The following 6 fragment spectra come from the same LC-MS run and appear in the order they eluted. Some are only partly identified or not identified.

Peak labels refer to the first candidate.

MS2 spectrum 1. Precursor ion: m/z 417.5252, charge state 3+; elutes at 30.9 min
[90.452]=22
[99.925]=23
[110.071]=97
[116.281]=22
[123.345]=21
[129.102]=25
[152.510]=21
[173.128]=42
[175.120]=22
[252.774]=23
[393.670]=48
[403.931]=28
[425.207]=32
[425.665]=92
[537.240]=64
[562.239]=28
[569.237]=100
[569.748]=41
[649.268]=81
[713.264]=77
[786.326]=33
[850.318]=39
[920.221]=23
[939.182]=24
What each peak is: 175.12 [y(1) +R]; 713.26 [y(6)]; 850.32 [y(7) +H]; 425.67 [y(7)++]; 569.24 [y(10)++ +SSI]; 562.24 [y(5)-CH4SO]; 649.27 [y(6)-CH4SO]; 786.33 [y(7)-CH4SO]; 537.24 [y(10)-CH4SO++]; 173.13 [a(2)]; 425.21 [int SSIH]; 110.07 [immonium H]
Peptide: ISSIHSM[Oxidation]GSC[Carbamidomethyl]R, medium, 80%

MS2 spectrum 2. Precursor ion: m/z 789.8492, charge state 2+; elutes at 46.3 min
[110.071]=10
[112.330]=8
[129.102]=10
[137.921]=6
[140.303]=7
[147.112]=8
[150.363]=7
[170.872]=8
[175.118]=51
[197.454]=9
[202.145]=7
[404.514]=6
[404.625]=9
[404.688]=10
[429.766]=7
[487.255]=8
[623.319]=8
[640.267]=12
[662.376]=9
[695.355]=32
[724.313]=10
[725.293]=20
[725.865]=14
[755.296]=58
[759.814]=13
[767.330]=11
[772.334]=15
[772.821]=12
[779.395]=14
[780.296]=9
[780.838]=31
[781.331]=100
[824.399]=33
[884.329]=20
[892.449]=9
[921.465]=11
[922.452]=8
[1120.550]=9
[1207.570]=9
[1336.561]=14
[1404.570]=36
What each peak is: none
Peptide: not identified

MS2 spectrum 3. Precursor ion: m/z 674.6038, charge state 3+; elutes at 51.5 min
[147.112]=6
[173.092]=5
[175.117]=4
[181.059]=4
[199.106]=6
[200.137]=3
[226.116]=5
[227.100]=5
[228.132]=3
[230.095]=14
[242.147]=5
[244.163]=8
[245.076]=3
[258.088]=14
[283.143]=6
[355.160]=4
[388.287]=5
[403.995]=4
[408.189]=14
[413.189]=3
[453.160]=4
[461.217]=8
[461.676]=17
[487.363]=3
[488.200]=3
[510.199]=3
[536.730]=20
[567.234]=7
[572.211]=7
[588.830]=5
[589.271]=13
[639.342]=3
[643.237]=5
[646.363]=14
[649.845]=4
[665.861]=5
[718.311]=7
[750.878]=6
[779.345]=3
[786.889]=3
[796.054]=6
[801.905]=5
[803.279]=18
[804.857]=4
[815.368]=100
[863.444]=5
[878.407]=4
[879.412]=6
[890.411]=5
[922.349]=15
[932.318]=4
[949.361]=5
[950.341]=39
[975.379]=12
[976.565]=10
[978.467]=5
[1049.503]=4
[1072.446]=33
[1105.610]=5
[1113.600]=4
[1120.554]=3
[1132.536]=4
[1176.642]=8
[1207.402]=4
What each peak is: 147.11 [y(1) +K]; 244.16 [y(2) +P]; 461.22 [y(4) +GC[Carbamidomethyl]]; 589.27 [y(5) +Q]; 718.31 [y(6) +E]; 815.37 [y(7) +P]; 408.19 [y(7)++]; 975.38 [y(8) +C[Carbamidomethyl]]; 488.20 [y(8)++]; 1072.45 [y(9) +P]; 536.73 [y(9)++]; 413.19 [b(3) +FQH]; 643.24 [b(5) +N[Deamidated]D]; 803.28 [b(6) +C[Carbamidomethyl]]; 950.34 [b(7) +F]; 1207.40 [b(9) +PC[Carbamidomethyl]]; 510.20 [b(4)-H2O]; 932.32 [b(7)-H2O]; 922.35 [a(7)]; 199.11 [int PE-CO]; 227.10 [int PE]; 230.10 [int PC[Carbamidomethyl]-CO]; 258.09 [int PC[Carbamidomethyl]]; 355.16 [int PEQ]; 572.21 [int PEQGC[Carbamidomethyl]]
Peptide: FQHN[Deamidated]DC[Carbamidomethyl]FPC[Carbamidomethyl]PEQGC[Carbamidomethyl]PK, fairly high, 90%
Chemical formula: C85H120N24O28S3
Theoretical neutral mass: 2020.7866 Da
Intensity explained: 64%
Cleavages seen: 11 of 15
Protein match: Pancreatic lipase-related protein 2 (Pnliprp2, P17892)
Protein positions: 323-338
Residues whose order the peaks leave open: F1-H3, N4-D5, G13-C14

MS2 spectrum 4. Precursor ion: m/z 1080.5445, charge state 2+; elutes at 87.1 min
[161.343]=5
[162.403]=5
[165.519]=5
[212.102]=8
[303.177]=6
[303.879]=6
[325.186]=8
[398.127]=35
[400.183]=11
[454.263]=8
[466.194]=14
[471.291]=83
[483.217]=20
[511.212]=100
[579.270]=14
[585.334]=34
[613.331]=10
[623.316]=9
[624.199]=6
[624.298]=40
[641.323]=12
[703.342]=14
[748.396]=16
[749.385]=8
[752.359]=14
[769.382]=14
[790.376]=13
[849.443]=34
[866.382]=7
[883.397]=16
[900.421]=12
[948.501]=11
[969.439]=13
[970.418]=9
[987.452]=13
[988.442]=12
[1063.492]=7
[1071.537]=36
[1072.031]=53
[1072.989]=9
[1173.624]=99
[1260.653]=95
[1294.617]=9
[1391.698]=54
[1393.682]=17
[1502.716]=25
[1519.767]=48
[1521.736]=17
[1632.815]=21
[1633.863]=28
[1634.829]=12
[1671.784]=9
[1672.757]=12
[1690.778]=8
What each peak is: 471.29 [y(4)]; 585.33 [y(5) +N]; 748.40 [y(6) +Y]; 849.44 [y(7) +T]; 1173.62 [y(10) +PQV]; 1260.65 [y(11) +S]; 1391.70 [y(12) +M]; 641.32 [b(6)]; 769.38 [b(7) +Q]; 900.42 [b(8) +M]; 987.45 [b(9) +S]; 454.26 [y(4)-NH3]; 1502.72 [y(13)-NH3]; 398.13 [b(4)-NH3]; 511.21 [b(5)-NH3]; 623.32 [b(6)-H2O]; 624.30 [b(6)-NH3]; 752.36 [b(7)-NH3]; 883.40 [b(8)-NH3]; 969.44 [b(9)-H2O]; 970.42 [b(9)-NH3]; 1671.78 [b(15)-H2O]; 1672.76 [b(15)-NH3]; 613.33 [a(6)]; 1071.54 [parent-H2O++]; 1072.03 [parent-NH3++]; 212.10 [int NP]; 325.19 [int PQV]; 400.18 [int N[Deamidated]GNL]; 703.34 [int PQVTYN]
Peptide: QN[Deamidated]GNLLQMSPQVTYNPNLK, fairly high, 90%; alternatively QNGN[Deamidated]LLQMSPQVTYNPNLK, very low, 5%
Localization is not certain.
Chemical formula: C93H150N26O31S
Theoretical neutral mass: 2159.0681 Da
Intensity explained: 75%
Cleavages seen: 8 of 18
Protein match: Sucrase-isomaltase, intestinal (Mgam, A0A571BF69)
Residues whose order the peaks leave open: Q1-L6, P10-V12, P16-K19

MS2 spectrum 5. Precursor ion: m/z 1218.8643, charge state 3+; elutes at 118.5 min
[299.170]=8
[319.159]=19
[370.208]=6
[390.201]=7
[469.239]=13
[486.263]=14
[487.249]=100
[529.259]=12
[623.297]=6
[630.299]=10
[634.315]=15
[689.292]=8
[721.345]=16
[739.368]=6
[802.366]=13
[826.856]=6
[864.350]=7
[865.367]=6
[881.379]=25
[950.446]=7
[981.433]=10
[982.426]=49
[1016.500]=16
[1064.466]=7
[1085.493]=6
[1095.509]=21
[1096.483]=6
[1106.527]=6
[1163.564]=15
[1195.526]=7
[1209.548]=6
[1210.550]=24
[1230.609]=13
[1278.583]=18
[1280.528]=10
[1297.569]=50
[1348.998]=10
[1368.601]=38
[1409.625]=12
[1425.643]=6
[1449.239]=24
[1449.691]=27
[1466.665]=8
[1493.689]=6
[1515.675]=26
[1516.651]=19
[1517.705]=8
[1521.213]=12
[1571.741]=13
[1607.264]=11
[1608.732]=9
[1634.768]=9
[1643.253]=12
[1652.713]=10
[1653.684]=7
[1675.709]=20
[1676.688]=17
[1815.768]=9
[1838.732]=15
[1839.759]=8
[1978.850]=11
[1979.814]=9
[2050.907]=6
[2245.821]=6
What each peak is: 319.16 [y(3) +N[Deamidated]GK]; 390.20 [y(4) +A]; 487.25 [y(5) +P]; 634.32 [y(6) +F]; 721.35 [y(7) +S]; 881.38 [y(8) +C[Carbamidomethyl]]; 982.43 [y(9) +T]; 1095.51 [y(10) +I]; 1210.55 [y(11) +D]; 1297.57 [y(12) +S]; 1368.60 [y(13) +A]; 1515.68 [y(14) +F]; 1675.71 [y(15) +C[Carbamidomethyl]]; 1838.73 [y(16) +Y]; 630.30 [b(6)]; 1016.50 [b(9) +IC[Carbamidomethyl]L]; 1163.56 [b(10) +F]; 1278.58 [b(11) +D]; 1409.63 [b(12) +M]; 1466.67 [b(13) +G]; 1652.71 [b(15) +GE]; 826.86 [b(15)++]; 1815.77 [b(16) +Y]; 1978.85 [b(17) +Y]; 864.35 [y(8)-NH3]; 1280.53 [y(12)-NH3]; 981.43 [b(17)-NH3++]
Peptide: TIKDGDIC[Carbamidomethyl]LFDMGGEYYC[Carbamidomethyl]FASDITC[Carbamidomethyl]SFPAN[Deamidated]GK as its M+1 isotope, fairly high, 90%
Chemical formula: C159H233N37O54S4
Theoretical neutral mass: 3652.5506 Da
Intensity explained: 61%
Cleavages seen: 21 of 31
Protein match: Xaa-Pro dipeptidase (Pepd, Q11136)
Protein positions: 266-297
Residues whose order the peaks leave open: T1-D6, I7-L9, G14-E15, N30-K32

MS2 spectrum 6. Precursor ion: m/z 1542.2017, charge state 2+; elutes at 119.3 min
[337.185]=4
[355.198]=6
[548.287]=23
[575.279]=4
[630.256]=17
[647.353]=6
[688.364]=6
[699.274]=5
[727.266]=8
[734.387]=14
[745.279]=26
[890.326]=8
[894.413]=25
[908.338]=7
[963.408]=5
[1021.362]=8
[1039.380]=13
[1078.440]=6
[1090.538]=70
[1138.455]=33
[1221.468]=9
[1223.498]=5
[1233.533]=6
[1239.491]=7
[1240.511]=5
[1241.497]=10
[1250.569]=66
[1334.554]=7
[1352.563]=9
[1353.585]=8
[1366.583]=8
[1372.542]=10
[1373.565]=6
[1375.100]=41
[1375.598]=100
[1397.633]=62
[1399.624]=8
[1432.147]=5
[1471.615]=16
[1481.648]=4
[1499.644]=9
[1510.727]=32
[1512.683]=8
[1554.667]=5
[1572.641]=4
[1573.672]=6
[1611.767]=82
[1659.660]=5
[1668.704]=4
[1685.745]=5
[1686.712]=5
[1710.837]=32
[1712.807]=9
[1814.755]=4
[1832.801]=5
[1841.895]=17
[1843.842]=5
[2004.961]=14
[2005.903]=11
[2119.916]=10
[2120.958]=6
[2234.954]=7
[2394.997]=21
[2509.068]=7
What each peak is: 548.29 [y(4)]; 647.35 [y(5) +V]; 734.39 [y(6) +S]; 894.41 [y(7) +C[Carbamidomethyl]]; 1090.54 [y(9) +PV]; 1250.57 [y(10) +C[Carbamidomethyl]]; 1397.63 [y(11) +F]; 1510.73 [y(12) +L]; 1611.77 [y(13) +T]; 1710.84 [y(14) +V]; 1841.90 [y(15) +M]; 2004.96 [y(16) +Y]; 2234.95 [y(18) +DD]; 2395.00 [y(19) +C[Carbamidomethyl]]; 1375.10 [y(23)++]; 575.28 [b(6)]; 688.36 [b(7) +I]; 963.41 [b(9) +C[Carbamidomethyl]D]; 1078.44 [b(10) +D]; 1241.50 [b(11) +Y]; 1372.54 [b(12) +M]; 1471.62 [b(13) +V]; 1572.64 [b(14) +T]; 1685.75 [b(15) +L]; 1832.80 [b(16) +F]; 1233.53 [y(10)-NH3]; 1366.58 [y(23)-NH3++]; 1223.50 [b(11)-H2O]; 1554.67 [b(14)-H2O]; 355.20 [int IPGS]; 630.26 [int PGSIC[Carbamidomethyl]D]; 1375.60 [y(23)++ iso1]
Peptide: YGIPGSIC[Carbamidomethyl]DDYMVTLFC[Carbamidomethyl]PVC[Carbamidomethyl]SVC[Carbamidomethyl]QLK as its M+1 isotope, high, 99%
Chemical formula: C134H208N32O41S5
Theoretical neutral mass: 3081.3778 Da
Intensity explained: 73%
Cleavages seen: 17 of 25
Protein match: Placenta-specific gene 8 protein (Plac8, Q9JI48)
Protein positions: 75-100
Residues whose order the peaks leave open: Y1-I3, P4-S6, P18-V19, C23-K26

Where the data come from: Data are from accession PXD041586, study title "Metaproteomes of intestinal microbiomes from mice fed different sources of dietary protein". Experimental condition: strain: C57BL/6J; material: feces; treatment: 20% casein protein diet. Proteolysis was carried out with trypsin. How were the spectra acquired? On Q Exactive HF, using HCD.